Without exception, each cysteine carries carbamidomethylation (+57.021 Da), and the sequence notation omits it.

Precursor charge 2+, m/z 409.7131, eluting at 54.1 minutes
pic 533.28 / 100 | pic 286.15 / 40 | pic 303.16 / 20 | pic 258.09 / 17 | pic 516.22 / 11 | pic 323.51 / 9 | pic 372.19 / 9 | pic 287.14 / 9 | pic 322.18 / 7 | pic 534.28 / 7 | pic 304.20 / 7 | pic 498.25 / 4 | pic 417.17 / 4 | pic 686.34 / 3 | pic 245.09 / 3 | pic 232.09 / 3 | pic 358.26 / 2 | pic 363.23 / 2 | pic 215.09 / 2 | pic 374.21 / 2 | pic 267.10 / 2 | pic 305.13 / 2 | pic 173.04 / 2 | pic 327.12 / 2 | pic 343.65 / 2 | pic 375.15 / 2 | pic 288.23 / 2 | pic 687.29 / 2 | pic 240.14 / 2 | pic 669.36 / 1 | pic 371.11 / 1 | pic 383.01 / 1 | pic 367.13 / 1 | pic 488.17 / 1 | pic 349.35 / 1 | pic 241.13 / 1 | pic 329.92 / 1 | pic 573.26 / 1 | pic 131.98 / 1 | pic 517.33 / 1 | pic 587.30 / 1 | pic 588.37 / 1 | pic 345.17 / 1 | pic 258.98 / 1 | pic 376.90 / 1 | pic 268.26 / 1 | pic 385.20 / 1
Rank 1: DGIMVARG
Est. probability: 99%
Modifications: none
Calculated mass: 817.4116 Da
Precursor mass error: +0.0 ppm
Matched intensity: 77%
Cleavages seen: 6 of 7
Source protein: Pyruvate kinase (pyk1, Q10208)
Residues: 265-272
Order not fixed by the main ion series: D1-G2
Ion assignments: 232.09 -> y2, 303.16 -> y3, 533.28 -> y5, 267.10 -> y5²⁺, 323.51 -> y6²⁺, 286.15 -> b3, 417.17 -> b4, 516.22 -> b5, 372.19 -> b7²⁺, 215.09 -> y2-NH3, 686.34 -> y7-NH3, 498.25 -> b5-H2O, 258.09 -> a3, 517.33 -> b5+i, 534.28 -> y5+i, 687.29 -> y7-NH3+i

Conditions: The specimen is from Schizosaccharomyces pombe OY26. The proteins were cleaved with Asp-N. Fragmentation: CID; instrument: LTQ Orbitrap Elite. MS2 resolution: low (0.5 m/z tolerance).